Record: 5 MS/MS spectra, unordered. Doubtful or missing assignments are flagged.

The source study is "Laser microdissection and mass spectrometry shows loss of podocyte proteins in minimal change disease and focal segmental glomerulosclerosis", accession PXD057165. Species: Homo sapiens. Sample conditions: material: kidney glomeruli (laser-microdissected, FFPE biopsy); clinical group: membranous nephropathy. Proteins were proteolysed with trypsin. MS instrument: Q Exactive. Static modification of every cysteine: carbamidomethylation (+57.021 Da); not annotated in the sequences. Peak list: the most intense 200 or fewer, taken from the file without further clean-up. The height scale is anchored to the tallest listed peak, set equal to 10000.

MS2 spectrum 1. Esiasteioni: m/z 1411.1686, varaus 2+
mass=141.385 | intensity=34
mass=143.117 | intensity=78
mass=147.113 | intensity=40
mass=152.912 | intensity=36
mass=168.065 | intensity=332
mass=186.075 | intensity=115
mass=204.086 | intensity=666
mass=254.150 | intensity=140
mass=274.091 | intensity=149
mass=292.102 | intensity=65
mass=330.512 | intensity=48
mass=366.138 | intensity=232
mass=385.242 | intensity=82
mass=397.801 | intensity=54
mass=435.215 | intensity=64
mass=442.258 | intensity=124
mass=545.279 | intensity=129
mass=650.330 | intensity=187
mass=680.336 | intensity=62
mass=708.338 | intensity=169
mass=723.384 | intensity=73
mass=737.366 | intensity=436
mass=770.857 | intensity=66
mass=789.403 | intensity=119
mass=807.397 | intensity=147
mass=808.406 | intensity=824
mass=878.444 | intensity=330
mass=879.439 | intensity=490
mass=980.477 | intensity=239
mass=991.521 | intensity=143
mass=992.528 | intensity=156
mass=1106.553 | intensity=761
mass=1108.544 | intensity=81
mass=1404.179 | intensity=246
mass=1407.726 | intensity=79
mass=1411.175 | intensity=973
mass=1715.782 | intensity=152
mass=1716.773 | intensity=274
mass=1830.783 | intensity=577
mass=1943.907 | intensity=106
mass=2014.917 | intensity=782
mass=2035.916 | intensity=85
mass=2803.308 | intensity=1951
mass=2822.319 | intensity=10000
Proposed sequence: EK(me)LCYVALDFE(me)NEMATAASSSSLEK
Assignment confidence: 15%
Alternative assignments: EK(me)LCYVALDFENE(me)MATAASSSSLEK, probability 15%
The peaks do not settle the modification site.
Marked peaks (best match): 147.113 (y1); 254.150 (b2-H2O); 385.242 (b3); 545.279 (b4); 650.330 (y6); 708.338 (b5); 737.366 (y7); 789.403 (b6-H2O); 807.397 (b6); 808.406 (y8); 878.444 (b7); 879.439 (y9); 980.477 (y10); 991.521 (b8); 992.528 (b8 iso1); 1106.553 (b9); 1715.782 (y16); 1716.773 (y16 iso1); 1830.783 (y17); 1943.907 (y18); 2014.917 (y19)

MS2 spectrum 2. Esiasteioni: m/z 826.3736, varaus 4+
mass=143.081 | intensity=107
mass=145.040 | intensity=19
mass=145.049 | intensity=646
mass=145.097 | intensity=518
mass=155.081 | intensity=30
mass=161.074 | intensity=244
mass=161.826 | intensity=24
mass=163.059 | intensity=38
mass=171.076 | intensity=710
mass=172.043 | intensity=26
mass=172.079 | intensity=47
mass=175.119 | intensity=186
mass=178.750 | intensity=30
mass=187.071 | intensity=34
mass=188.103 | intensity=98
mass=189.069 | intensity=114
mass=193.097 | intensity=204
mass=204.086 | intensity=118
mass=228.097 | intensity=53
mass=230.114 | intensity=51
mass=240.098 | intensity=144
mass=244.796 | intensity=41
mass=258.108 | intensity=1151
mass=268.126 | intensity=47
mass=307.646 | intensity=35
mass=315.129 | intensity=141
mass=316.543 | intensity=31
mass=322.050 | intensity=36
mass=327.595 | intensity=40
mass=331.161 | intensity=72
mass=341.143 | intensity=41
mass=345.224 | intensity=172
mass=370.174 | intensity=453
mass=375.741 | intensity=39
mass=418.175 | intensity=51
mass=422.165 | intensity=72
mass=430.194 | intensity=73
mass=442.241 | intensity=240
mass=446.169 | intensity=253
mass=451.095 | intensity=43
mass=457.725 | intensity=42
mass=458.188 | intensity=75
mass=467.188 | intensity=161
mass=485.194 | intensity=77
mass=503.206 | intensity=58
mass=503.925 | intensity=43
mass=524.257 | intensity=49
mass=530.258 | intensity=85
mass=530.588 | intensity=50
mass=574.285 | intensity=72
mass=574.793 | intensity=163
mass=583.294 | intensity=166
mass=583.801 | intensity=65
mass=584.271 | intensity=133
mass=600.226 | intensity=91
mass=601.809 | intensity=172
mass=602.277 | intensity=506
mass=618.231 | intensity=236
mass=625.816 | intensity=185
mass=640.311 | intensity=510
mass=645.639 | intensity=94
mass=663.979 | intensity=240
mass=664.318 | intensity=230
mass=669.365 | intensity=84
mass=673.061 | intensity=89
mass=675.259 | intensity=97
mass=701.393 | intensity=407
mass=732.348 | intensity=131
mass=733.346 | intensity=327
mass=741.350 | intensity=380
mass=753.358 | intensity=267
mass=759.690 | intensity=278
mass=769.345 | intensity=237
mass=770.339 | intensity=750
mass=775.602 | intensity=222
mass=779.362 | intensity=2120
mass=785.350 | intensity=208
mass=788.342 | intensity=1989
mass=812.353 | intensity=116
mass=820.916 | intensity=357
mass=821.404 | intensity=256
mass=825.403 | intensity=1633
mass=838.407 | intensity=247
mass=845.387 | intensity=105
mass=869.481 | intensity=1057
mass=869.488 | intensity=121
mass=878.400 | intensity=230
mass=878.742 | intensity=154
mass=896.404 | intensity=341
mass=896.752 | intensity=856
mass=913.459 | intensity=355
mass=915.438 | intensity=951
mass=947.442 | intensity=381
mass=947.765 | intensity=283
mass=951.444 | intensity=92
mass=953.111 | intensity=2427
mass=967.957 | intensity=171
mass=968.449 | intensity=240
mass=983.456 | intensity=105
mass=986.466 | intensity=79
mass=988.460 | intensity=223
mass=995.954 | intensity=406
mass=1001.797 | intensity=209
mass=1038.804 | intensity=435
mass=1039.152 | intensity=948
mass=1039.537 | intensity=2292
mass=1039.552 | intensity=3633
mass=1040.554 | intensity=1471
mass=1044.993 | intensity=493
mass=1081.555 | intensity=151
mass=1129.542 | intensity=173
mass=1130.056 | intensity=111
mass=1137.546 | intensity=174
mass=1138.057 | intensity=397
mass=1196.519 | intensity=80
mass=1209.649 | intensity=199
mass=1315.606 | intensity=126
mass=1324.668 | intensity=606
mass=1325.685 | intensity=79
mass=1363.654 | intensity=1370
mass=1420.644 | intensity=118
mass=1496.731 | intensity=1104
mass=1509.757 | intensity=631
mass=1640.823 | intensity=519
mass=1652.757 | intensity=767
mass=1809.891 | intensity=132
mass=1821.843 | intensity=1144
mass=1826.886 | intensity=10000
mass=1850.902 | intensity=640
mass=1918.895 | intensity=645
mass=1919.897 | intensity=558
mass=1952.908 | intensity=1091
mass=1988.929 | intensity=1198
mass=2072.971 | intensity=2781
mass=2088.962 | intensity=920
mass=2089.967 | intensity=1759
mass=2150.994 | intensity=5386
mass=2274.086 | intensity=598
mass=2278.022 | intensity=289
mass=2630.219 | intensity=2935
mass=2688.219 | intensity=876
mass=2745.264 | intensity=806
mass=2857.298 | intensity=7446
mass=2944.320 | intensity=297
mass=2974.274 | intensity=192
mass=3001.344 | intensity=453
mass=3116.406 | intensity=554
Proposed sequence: GMP(ox)GSP(ox)GGPGSDGKP(ox)GPP(ox)GSQGESGRPGPP(ox)GP(ox)SGPR
Assignment confidence: 10%
Alternative assignments: GMP(ox)GSP(ox)GGPGSDGKP(ox)GPP(ox)GSQGESGRPGPP(ox)GPSGP(ox)R, probability 10%; GMP(ox)GSP(ox)GGPGSDGKP(ox)GPP(ox)GSQGESGRPGPPGP(ox)SGP(ox)R, probability 5%
The peaks do not settle the modification site.
Marked peaks (best match): 161.074 (a2); 175.119 (y1); 189.069 (b2); 228.097 (P(ox)GG internal); 240.098 (P(ox)GS-H2O internal); 258.108 (P(ox)GS internal); 268.126 (P(ox)GP internal); 315.129 (QGE internal); 418.175 (a5); 446.169 (b5); 485.194 (P(ox)GSP(ox)GG internal); 625.816 (y13++); 640.311 (y20+++); 779.362 (y8-NH3); 896.404 (y29+++); 915.438 (y30+++); 951.444 (y20-NH3++); 953.111 (y31+++); 988.460 (y21++); 1038.804 (y34+++); 1044.993 (y22++); 1137.546 (y24++); 1138.057 (y24++ iso1); 1315.606 (y28++); 1420.644 (y31-NH3++); 1821.843 (y19); 1918.895 (y20); 1919.897 (y20 iso1); 2088.962 (y22); 2089.967 (y22 iso1); 2274.086 (y24); 2630.219 (y28); 2857.298 (y31); 2944.320 (y32); 2974.274 (b33); 3001.344 (y33)

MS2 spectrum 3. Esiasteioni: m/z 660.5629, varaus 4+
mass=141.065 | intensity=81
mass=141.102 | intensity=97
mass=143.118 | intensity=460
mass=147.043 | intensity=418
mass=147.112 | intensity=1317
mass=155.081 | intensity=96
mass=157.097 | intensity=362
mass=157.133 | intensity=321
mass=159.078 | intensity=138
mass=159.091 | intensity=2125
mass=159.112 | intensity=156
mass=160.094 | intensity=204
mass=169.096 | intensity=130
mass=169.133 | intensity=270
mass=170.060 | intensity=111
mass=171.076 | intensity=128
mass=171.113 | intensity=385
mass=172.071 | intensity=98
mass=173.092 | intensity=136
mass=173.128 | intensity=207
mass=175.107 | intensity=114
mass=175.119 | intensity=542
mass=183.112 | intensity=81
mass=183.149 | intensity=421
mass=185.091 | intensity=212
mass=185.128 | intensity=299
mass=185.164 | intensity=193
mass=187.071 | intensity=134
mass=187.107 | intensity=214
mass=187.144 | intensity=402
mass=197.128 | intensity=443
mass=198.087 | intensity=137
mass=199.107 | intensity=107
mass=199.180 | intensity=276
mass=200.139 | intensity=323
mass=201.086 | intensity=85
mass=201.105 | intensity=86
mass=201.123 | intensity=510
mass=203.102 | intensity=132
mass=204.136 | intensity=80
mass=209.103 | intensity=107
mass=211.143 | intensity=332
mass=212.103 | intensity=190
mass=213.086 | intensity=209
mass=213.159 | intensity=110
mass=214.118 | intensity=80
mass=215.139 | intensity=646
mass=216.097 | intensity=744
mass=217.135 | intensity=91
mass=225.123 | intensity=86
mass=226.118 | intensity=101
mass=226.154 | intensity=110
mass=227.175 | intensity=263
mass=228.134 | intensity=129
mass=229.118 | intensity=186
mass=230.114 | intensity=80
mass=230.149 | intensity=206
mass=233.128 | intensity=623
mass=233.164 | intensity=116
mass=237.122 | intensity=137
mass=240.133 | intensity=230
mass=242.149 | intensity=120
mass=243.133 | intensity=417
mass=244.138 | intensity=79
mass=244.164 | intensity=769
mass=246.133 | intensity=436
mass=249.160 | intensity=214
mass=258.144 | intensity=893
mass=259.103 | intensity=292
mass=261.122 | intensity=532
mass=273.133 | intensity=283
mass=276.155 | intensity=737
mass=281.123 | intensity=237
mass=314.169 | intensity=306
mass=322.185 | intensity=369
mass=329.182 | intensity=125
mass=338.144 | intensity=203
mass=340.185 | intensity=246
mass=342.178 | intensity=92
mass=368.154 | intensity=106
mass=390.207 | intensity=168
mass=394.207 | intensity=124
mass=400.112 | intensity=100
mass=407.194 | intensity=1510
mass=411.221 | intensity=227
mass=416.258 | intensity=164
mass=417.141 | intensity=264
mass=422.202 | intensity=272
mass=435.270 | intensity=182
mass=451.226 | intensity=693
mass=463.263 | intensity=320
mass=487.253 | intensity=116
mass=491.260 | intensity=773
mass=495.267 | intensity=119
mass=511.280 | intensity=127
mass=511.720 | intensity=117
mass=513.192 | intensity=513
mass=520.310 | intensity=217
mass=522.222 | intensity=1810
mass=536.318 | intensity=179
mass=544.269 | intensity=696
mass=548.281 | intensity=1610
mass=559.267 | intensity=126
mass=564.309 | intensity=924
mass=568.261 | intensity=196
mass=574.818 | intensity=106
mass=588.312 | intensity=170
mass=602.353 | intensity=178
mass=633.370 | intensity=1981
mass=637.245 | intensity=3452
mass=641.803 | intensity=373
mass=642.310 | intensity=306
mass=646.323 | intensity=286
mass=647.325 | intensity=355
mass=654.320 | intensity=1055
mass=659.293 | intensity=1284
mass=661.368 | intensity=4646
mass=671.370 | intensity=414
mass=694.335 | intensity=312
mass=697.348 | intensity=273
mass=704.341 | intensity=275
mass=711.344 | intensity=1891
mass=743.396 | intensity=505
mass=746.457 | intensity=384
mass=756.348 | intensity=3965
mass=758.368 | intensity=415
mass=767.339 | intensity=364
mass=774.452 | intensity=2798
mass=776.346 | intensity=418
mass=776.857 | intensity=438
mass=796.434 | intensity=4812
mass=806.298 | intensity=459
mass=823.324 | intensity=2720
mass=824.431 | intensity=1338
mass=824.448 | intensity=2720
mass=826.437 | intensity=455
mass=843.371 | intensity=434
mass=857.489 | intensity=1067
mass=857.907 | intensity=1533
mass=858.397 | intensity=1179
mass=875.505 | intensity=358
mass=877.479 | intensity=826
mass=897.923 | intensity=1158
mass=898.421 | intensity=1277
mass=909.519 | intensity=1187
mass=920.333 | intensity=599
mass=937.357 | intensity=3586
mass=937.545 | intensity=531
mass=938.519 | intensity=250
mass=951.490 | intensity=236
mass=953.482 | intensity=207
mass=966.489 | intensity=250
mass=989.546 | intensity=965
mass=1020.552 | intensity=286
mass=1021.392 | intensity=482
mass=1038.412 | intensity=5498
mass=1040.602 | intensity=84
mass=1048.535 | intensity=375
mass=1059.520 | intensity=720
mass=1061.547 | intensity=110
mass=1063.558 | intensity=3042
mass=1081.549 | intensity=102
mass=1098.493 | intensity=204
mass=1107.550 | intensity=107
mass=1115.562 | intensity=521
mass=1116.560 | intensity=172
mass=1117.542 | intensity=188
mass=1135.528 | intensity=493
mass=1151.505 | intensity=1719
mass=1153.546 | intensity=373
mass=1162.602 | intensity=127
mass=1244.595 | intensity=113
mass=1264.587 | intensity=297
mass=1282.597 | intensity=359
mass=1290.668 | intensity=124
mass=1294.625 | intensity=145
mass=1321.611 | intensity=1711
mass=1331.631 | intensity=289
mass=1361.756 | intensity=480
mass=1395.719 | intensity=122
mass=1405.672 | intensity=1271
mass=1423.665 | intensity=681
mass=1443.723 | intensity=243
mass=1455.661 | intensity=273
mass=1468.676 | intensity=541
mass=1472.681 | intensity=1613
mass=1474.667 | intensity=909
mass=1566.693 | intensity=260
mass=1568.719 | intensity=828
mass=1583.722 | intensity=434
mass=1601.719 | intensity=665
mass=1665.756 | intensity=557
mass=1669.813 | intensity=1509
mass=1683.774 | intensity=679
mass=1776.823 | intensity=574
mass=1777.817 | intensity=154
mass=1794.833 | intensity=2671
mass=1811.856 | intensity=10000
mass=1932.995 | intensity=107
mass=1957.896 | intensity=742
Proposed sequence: GMLTLKYPM(ox)EHGIITNWDDMEK via the M+1 peak
Assignment confidence: 45%
Alternative assignments: GMLTLKYP(ox)MEHGIITNWDDMEK via the M+1 peak, probability 25%; GM(ox)LTLKYPMEHGIITNWDDMEK via the M+1 peak, probability 20%; GMLTLKYPMEH(ox)GIITNWDDMEK via the M+1 peak, probability 5%
The peaks do not settle the modification site.
Marked peaks (best match): 147.112 (y1); 159.091 (W immonium); 160.094 (W immonium iso1); 258.144 (y2-H2O); 276.155 (y2); 329.182 (ITN internal); 407.194 (y3); 417.141 (WDD internal); 522.222 (y4); 637.245 (y5); 806.298 (y6-NH3); 823.324 (y6); 920.333 (y7-NH3); 937.357 (y7); 1021.392 (y8-NH3); 1038.412 (y8); 1151.505 (y9); 1264.587 (y10); 1282.597 (y21-NH3++); 1321.611 (y11)

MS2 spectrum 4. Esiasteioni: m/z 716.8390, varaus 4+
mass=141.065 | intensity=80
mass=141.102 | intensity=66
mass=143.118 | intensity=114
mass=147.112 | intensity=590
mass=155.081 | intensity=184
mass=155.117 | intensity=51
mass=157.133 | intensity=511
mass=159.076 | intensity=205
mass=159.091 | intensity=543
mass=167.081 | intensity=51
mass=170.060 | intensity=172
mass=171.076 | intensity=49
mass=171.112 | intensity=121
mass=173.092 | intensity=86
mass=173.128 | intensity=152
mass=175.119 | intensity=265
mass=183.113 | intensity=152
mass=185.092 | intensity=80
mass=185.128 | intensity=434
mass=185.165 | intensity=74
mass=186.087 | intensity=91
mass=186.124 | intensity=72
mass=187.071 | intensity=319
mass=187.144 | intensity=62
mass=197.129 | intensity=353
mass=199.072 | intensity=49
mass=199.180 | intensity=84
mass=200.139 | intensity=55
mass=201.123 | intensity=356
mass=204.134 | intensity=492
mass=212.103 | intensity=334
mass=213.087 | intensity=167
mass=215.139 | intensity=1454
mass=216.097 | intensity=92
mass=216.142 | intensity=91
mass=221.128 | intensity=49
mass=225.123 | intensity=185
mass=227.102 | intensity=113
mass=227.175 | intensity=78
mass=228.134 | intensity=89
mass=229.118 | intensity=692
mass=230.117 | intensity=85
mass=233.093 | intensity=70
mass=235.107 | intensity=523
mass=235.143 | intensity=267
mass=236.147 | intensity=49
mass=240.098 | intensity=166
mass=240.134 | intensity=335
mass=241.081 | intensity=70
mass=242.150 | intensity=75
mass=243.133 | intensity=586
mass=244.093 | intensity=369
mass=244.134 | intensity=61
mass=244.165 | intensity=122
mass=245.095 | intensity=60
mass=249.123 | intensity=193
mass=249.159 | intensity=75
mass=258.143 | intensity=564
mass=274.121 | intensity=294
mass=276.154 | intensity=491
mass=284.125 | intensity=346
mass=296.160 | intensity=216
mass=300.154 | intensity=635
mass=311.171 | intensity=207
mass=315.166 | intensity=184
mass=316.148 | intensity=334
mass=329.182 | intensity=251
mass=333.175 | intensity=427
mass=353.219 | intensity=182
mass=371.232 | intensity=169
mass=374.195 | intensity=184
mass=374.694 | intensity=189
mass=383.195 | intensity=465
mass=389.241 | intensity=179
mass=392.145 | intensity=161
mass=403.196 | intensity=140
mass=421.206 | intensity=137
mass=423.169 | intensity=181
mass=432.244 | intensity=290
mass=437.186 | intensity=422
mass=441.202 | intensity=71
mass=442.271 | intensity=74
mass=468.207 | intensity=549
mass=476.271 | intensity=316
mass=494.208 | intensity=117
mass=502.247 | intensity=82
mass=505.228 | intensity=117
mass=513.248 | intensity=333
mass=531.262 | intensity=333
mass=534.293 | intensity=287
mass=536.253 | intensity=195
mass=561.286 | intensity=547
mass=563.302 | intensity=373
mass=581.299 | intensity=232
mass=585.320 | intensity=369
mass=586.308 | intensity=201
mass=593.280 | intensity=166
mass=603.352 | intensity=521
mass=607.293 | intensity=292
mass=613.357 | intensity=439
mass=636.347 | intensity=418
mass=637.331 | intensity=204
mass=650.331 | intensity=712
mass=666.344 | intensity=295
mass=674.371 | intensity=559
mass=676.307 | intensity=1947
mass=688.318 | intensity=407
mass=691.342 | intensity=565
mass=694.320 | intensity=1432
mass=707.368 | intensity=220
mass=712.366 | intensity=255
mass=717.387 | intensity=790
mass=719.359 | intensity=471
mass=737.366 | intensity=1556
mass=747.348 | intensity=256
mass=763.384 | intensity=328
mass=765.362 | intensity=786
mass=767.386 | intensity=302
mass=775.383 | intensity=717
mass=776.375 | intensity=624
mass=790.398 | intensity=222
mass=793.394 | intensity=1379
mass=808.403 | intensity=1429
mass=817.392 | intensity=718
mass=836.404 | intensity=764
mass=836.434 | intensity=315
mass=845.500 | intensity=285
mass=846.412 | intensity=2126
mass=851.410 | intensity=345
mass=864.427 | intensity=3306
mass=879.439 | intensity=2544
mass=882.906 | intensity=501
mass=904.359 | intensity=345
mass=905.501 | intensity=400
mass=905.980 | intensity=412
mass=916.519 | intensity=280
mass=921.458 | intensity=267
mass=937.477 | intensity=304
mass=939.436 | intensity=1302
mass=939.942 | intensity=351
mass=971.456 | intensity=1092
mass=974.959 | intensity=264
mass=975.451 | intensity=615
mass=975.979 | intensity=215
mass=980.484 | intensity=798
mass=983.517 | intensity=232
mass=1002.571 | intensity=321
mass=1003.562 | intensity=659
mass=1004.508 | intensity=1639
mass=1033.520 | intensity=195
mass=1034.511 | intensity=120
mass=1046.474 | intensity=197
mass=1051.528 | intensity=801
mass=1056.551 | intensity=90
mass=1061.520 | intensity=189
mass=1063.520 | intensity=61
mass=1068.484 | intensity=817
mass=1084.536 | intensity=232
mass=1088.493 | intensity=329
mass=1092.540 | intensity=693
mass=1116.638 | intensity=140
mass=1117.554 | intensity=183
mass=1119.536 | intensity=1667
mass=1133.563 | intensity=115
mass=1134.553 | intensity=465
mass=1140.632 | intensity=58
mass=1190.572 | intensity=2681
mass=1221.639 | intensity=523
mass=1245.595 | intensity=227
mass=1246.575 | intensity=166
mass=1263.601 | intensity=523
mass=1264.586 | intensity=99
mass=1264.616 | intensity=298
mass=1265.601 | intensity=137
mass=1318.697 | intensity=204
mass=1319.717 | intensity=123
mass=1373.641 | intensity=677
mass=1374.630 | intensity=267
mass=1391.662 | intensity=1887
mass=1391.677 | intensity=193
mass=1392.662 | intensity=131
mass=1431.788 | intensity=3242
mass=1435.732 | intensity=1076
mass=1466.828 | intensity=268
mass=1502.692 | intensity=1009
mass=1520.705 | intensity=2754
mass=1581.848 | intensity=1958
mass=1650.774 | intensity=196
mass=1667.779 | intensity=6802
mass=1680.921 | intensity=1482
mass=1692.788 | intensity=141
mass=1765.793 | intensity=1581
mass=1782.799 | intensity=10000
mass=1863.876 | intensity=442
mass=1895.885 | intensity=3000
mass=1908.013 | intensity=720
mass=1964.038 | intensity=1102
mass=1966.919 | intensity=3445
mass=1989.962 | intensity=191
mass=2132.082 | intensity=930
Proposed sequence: unknown

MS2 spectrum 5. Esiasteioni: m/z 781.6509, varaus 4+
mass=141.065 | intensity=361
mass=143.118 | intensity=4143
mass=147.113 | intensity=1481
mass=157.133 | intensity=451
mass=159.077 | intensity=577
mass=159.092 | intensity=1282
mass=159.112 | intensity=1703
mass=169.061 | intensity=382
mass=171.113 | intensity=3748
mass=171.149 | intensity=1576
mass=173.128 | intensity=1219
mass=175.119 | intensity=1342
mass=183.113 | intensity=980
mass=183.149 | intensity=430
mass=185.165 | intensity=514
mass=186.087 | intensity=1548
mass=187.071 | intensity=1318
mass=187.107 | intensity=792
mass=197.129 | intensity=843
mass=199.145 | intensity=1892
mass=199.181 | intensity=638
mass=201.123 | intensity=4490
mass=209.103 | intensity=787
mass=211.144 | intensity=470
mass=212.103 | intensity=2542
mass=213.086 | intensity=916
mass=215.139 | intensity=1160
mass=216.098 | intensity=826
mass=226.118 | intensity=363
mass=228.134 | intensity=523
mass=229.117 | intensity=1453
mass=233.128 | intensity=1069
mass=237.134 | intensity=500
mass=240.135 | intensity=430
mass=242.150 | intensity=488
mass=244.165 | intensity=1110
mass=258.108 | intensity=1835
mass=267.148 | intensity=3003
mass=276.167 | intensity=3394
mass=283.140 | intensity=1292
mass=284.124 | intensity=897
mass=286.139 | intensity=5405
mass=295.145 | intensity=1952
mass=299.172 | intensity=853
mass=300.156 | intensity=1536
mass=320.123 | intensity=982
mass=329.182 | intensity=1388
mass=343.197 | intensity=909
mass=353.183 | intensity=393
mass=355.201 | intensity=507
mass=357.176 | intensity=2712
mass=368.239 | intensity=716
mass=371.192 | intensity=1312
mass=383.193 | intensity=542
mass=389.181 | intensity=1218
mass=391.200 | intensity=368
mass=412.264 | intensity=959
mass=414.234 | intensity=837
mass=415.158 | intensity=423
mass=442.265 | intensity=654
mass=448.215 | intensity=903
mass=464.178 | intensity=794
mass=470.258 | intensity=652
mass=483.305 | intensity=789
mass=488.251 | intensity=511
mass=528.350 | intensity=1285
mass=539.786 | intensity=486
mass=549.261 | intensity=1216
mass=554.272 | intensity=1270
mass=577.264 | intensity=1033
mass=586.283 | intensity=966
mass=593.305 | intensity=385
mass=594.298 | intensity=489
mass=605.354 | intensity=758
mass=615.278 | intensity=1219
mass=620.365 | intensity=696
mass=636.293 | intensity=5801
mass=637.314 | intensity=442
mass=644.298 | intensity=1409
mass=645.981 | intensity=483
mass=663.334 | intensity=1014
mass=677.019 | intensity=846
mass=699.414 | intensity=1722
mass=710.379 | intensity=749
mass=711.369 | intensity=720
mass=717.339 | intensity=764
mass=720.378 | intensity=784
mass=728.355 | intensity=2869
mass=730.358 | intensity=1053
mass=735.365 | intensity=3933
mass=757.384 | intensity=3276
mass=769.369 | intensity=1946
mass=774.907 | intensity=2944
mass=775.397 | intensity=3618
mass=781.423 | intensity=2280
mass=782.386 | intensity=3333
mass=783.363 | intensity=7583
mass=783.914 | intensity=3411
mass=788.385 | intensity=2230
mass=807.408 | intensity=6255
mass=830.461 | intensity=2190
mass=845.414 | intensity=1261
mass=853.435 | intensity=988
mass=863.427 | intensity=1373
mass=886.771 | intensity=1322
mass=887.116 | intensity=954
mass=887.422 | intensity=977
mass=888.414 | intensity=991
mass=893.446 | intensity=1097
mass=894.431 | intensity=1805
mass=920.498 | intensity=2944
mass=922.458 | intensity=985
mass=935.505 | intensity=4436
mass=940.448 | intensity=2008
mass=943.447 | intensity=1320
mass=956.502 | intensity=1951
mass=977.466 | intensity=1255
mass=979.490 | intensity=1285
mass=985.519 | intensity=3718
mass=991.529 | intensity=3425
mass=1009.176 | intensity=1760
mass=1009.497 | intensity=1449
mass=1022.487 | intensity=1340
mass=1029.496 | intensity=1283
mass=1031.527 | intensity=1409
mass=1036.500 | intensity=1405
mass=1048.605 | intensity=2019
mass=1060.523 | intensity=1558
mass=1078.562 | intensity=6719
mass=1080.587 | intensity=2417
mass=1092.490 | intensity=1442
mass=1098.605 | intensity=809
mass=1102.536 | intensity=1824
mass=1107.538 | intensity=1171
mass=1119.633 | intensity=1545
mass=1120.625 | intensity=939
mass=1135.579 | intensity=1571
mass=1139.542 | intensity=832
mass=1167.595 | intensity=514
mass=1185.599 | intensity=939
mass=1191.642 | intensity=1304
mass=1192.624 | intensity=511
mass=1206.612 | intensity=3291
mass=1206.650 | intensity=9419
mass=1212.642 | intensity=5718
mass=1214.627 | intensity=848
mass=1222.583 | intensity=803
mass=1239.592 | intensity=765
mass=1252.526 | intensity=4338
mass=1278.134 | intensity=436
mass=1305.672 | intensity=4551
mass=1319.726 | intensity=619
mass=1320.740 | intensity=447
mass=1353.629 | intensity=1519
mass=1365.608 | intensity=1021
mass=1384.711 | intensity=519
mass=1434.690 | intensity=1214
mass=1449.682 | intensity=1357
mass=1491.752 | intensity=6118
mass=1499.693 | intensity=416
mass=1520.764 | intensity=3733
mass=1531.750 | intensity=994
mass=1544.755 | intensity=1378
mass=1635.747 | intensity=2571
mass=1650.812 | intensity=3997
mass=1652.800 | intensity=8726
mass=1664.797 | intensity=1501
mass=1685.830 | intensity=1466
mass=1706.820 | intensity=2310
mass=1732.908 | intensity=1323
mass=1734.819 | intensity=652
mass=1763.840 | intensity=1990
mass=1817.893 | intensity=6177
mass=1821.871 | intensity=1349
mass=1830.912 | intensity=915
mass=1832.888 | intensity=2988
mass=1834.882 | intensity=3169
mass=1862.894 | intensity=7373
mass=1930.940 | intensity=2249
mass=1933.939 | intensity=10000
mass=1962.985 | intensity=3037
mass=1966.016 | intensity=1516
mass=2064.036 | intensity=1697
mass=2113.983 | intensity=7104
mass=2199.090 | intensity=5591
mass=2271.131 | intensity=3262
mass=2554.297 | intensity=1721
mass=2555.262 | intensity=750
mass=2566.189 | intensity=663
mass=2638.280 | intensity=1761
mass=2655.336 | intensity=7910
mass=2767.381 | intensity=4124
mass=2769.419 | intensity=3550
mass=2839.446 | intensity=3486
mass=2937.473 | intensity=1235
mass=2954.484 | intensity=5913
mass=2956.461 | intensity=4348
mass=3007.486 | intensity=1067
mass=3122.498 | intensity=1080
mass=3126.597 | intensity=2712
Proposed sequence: no reliable match